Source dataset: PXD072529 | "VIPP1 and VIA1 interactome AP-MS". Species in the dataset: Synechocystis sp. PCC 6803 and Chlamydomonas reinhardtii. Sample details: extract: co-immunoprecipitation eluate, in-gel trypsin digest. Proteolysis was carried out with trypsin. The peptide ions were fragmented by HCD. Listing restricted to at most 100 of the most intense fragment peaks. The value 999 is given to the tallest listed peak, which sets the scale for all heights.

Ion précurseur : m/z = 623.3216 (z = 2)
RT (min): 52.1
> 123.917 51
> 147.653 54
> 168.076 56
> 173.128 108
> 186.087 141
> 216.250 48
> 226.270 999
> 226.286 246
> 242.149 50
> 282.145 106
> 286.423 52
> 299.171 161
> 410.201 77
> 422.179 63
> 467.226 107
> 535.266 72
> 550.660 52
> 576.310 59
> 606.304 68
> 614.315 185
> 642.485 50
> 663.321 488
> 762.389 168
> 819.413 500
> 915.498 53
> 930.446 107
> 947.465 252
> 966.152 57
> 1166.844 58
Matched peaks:
| m/z | ion |
|---|---|
| 422.179 | y3 |
| 535.266 | y4 |
| 606.304 | y5 |
| 663.321 | y6 |
| 762.389 | y7 |
| 819.413 | y8 |
| 947.465 | y9 |
| 186.087 | b2 |
| 299.171 | b3 |
| 930.446 | y9-NH3 |
| 168.076 | b2-H2O |
| 282.145 | b3-NH3 |
| 410.201 | b4-NH3 |
| 467.226 | b5-NH3 |
| 614.315 | precursor-H2O 2+ |
| 242.149 | internal LQ |
Sequences that fit:
#1 QGLQGVGAIC(+57.02)SR: confident
Molecular formula: C50H88N18O17S; Theoretical neutral mass: 1244.6296 Da; Precursor error: -0.7 ppm; Bond coverage: 8 of 11; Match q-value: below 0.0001; Organism: Chlamydomonas reinhardtii